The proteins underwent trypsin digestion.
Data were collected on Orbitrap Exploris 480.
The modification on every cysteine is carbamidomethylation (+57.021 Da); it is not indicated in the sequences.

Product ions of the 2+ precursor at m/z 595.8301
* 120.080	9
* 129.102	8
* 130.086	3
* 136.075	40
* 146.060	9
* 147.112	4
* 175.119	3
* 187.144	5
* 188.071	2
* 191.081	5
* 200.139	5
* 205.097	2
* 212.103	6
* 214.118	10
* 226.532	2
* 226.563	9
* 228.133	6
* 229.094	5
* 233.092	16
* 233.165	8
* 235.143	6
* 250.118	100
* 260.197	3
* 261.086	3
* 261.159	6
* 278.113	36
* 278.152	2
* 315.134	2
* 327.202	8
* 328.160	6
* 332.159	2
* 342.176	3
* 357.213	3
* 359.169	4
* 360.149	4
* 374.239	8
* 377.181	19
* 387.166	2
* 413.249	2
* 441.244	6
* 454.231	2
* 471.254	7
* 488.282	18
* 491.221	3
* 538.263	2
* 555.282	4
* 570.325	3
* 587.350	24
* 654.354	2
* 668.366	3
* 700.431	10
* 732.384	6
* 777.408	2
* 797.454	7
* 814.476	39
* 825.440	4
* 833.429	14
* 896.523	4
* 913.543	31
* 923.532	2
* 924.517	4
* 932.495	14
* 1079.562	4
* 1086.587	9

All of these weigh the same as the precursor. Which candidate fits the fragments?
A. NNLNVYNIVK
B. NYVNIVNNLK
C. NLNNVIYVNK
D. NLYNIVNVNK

Answer: B, NYVNIVNNLK. Per candidate, the matched b and y ions number 4 for A, 11 for B, 6 for C and 3 for D.

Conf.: 0.99
Interpreted peaks: 147.11 is y1 | 260.20 is y2 | 374.24 is y3 | 488.28 is y4 | 587.35 is y5 | 700.43 is y6 | 814.48 is y7 | 913.54 is y8 | 278.11 is b2 | 377.18 is b3 | 491.22 is b4 | 129.10 is y1-H2O | 130.09 is y1-NH3 | 357.21 is y3-NH3 | 471.25 is y4-NH3 | 570.33 is y5-NH3 | 797.45 is y7-NH3 | 896.52 is y8-NH3 | 261.09 is b2-NH3 | 359.17 is b3-H2O | 250.12 is a2 | 200.14 is internal NI-CO | 214.12 is internal VN | 228.13 is internal NI | 229.09 is internal NN | 327.20 is internal VNI | 328.16 is internal VNN | 342.18 is internal NNL | 441.24 is internal NIVN | 136.08 is immonium Y
Another precursor seems to contribute: IFVTGCLVQR [z=2] - 175.12 is y1 | 261.16 is b2 | 732.38 is y6 | 833.43 is y7 | 932.50 is y8 | 1079.56 is y9